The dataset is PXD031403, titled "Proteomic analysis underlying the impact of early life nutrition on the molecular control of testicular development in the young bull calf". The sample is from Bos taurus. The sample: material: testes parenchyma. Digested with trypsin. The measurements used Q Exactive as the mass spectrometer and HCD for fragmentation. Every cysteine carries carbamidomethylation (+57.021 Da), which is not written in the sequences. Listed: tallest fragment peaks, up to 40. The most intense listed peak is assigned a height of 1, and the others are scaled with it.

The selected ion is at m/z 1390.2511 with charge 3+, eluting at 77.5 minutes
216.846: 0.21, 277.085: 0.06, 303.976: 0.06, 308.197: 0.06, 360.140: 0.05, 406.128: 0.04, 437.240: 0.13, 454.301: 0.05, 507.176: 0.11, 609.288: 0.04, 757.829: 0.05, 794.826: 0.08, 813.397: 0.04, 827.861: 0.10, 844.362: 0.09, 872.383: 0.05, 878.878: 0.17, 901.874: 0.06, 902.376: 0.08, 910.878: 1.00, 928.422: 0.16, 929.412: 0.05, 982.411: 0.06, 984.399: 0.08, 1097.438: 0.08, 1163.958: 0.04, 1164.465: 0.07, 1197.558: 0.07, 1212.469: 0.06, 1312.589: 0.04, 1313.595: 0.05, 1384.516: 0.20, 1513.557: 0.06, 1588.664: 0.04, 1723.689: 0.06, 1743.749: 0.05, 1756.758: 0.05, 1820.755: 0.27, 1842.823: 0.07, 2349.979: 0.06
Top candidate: LGLGIDEDDPTADDSSAAVTEEM[Oxidation]PPLEGDDDTSRM[Oxidation]EEVD
How sure: 0.90
Mods: oxidation on M23 and oxidation on M35; Mass error: +1.1 ppm; Share of listed intensity explained: 80%; Backbone bonds with an ion: 15 of 38; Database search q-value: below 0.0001; Protein match: Heat shock protein HSP 90-alpha (HSP90AA1, Q76LV2); Protein positions: 695-733; Observed mass: 4167.731 Da
Ion assignments: int(EM[Oxidation]) 277.085, int(PPL) 308.197, int(TEE) 360.140, int(EEM[Oxidation]) 406.128, int(PPLE) 437.240, b5 454.301, int(TEEM[Oxidation]) 507.176, int(PPLEGD) 609.288, b8 813.397, y16-CH4SO^2+ 878.878, y16-H2O^2+ 901.874, y16-H2O^2+ 13C 902.376, y16^2+ 910.878, b9 928.422, y8 982.411, y17^2+ 984.399, y9 1097.438, y20^2+ 1163.958, y20^2+ 13C 1164.465, b12 1197.558, y10 1212.469, b13 1312.589, b13 13C 1313.595, y12 1384.516, y13 1513.557, y15 1723.689, b18 1743.749, y16 1820.755, b19 1842.823